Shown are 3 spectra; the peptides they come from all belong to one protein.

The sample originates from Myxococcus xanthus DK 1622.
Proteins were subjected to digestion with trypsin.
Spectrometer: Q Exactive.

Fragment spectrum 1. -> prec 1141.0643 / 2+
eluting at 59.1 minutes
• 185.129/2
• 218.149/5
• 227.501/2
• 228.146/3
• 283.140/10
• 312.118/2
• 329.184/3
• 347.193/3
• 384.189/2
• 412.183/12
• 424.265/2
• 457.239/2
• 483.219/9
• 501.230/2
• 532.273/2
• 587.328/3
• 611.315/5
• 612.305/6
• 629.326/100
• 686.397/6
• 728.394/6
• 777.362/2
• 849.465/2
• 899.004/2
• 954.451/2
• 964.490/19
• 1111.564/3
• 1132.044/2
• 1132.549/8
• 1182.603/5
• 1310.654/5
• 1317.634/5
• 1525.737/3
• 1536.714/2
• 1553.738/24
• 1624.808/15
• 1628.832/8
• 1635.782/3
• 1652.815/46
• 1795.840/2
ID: RAPVYVYDFAQNEVPGQEAK - 99%
Fragment matches: y6 = 629.326, b14 = 1652.815, b13 = 1553.738, b8 = 964.490, a14 = 1624.808, PGQE internal = 412.183, PGQ internal = 283.140, PGQEA internal = 483.219, precursor-NH3++ = 1132.549, y7 = 728.394, b6 = 686.397, y6-NH3 = 612.305, y6-H2O = 611.315, y2 = 218.149, b11 = 1310.654, b10 = 1182.603, y12 = 1317.634, b5 = 587.328, y3 = 347.193, a13 = 1525.737, b9 = 1111.564, b14-NH3 = 1635.782, y3-H2O = 329.184, b2 = 228.146, b7 = 849.465, b13-NH3 = 1536.714, b4 = 424.265, precursor-H2O++ = 1132.044, b13++ = 777.362, y5 = 532.273, y9-NH3 = 954.451, y4-H2O = 457.239

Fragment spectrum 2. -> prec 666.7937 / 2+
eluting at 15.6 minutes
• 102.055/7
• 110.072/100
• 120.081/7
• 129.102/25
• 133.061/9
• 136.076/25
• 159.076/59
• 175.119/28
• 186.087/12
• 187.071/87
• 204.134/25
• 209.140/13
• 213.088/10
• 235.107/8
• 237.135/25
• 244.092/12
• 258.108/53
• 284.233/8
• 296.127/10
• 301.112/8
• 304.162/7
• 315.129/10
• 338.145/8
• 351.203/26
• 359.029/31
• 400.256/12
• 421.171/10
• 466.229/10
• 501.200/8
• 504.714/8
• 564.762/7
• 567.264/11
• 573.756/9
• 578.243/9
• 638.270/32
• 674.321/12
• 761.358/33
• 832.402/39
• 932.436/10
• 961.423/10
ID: DAANEASAHDFGK - 99%
Fragment matches: H immonium = 110.072, b2 = 187.071, a2 = 159.076, b3 = 258.108, y8 = 832.402, y7 = 761.358, y3 = 351.203, y2 = 204.134, y1-H2O = 129.102, NE internal = 244.092, y6 = 674.321, AN internal = 186.087, y4 = 466.229, ANE internal = 315.129, F immonium = 120.081, E immonium = 102.055, y11-H2O++ = 564.762

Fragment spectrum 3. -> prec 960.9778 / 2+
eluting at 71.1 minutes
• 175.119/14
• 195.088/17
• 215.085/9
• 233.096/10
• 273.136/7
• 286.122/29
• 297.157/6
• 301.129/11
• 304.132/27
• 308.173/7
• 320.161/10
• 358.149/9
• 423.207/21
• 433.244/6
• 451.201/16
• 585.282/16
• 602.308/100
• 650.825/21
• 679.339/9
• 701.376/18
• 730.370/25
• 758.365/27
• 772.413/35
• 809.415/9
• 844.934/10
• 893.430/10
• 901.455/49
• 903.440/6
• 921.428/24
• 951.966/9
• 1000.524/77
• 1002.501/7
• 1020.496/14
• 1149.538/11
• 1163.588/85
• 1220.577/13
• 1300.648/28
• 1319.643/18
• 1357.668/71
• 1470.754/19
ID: MTAFLGHYVEAVPAQMR - 99%
Fragment matches: y5 = 602.308, y10 = 1163.588, y9 = 1000.524, y12 = 1357.668, y8 = 901.455, y7 = 772.413, b3-H2O = 286.122, y11 = 1300.648, b7 = 758.365, b3 = 304.132, a7 = 730.370, b8 = 921.428, y11++ = 650.825, a4 = 423.207, y13 = 1470.754, b12 = 1319.643, y6 = 701.376, GH internal = 195.088, y5-NH3 = 585.282, b4 = 451.201, y1 = 175.119, b9 = 1020.496, b11 = 1220.577, b10 = 1149.538, HY internal = 301.129, TAF internal = 320.161, y15++ = 844.934, a8 = 893.430, b2 = 233.096, y12++ = 679.339, y14++ = 809.415, b2-H2O = 215.085, GHY internal = 358.149, precursor-H2O++ = 951.966, LGH internal = 308.173, HY-CO internal = 273.136, PAQ internal = 297.157, TAFL internal = 433.244

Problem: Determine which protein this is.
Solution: Glucose-1-phosphate adenylyltransferase (glgC, Q1DC47).

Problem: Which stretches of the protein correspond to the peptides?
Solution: MTAFLGHYVEAVPAQMR (74-90), DAANEASAHDFGK (212-224), RAPVYVYDFAQNEVPGQEAK (233-252).

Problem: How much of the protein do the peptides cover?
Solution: Out of 409 residues, 50; that is 12%.